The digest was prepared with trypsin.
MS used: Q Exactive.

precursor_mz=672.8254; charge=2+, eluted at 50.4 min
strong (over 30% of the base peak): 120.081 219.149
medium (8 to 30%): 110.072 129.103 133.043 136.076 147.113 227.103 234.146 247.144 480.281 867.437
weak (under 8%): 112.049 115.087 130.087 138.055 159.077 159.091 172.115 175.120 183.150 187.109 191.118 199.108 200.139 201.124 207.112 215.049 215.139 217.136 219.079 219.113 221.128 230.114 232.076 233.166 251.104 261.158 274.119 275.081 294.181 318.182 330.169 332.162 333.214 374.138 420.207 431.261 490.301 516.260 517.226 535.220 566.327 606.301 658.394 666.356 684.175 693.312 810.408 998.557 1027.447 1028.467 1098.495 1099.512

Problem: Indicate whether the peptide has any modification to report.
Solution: Yep: carbamidomethylation on C4.

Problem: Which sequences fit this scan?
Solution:
  VFAC[+57.0215]GGSWFVSK | 99%

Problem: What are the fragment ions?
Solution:
immonium F: 120.081
y1-18: 129.103
y1-17: 130.087
immonium C(cam): 133.043
y1: 147.113
immonium W: 159.091
VS internal: 187.109
FA-28 internal: 191.118
FA internal: 219.113
a2: 219.149
AC[+57.0215] internal: 232.076
y2: 234.146
b2: 247.144
SW internal: 274.119
C[+57.0215]GG internal: 275.081
b3: 318.182
y3: 333.214
y4: 480.281
b5-18: 517.226
y5: 666.356
y7: 810.408
y8: 867.437
y10: 1098.495

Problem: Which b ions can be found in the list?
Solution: b2 and b3.